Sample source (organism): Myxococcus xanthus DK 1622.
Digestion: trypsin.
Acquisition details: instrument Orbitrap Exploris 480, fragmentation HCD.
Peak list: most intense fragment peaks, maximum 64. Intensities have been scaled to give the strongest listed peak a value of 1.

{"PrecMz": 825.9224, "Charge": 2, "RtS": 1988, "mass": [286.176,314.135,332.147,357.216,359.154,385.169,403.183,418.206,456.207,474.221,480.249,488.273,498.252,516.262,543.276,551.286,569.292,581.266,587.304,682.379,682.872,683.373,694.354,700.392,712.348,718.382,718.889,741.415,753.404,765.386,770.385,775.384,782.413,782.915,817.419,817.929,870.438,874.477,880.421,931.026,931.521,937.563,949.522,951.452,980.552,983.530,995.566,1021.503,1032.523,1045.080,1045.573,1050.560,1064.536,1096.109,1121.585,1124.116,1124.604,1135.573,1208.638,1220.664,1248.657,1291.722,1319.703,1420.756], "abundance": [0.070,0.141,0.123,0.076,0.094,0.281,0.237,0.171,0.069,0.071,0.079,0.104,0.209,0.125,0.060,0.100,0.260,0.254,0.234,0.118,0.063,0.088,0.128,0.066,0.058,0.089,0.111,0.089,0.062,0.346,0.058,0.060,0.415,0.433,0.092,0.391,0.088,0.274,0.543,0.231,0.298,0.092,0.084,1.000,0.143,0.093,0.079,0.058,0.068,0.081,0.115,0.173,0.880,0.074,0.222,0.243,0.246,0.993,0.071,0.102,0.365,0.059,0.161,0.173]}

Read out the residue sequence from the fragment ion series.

Converting the precursor at m/z 825.9224 (2+) to neutral mass gives 1649.830 Da.

y-ion series, C-terminus onward, starting at 19.018 (water plus a proton):
y? 418.206: +399.188 = a gap of unknown composition
y? 581.266: +163.060 = Y
y? 694.354: +113.088 = L/I
y? 765.386: +71.032 = A
y? 880.421: +115.035 = D
y? 951.452: +71.031 = A
y? 1064.536: +113.084 = L/I
y? 1135.573: +71.037 = A
y? 1248.657: +113.084 = L/I
y? 1319.703: +71.046 = A
y? 1420.756: +101.053 = T
From the last y ion up to MH+: 230.08 = tentatively E + T, order unknown

Series: b; read from: N-terminus; start: a proton (1.007):
b? 332.147: +331.140 = a gap of unknown composition
b? 403.183: +71.036 = A
b? 516.262: +113.079 = L/I
b? 587.304: +71.042 = A
b? 700.392: +113.088 = L/I

Partial sequence: [230.08]TALALADALY[399.188]. Each L may be isoleucine.

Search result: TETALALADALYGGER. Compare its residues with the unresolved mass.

TE accounts for the 230.08 gap (calc. 230.090).
GGER accounts for the 399.188 gap (calc. 399.187).
Whole peptide: calculated 1649.826 Da, measured 1649.830.

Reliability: 0.99
Marked peaks: 418.206: y4 | 581.266: y5 | 694.354: y6 | 765.386: y7 | 880.421: y8 | 951.452: y9 | 1064.536: y10 | 1135.573: y11 | 1248.657: y12 | 1319.703: y13 | 1420.756: y14 | 775.384: y15++ | 332.147: b3 | 403.183: b4 | 516.262: b5 | 587.304: b6 | 700.392: b7 | 314.135: b3-H2O | 385.169: b4-H2O | 498.252: b5-H2O | 569.292: b6-H2O | 682.379: b7-H2O | 753.404: b8-H2O | 488.273: a5 | 817.419: prec-NH3++ | 286.176: internal-TAL | 357.216: internal-TALA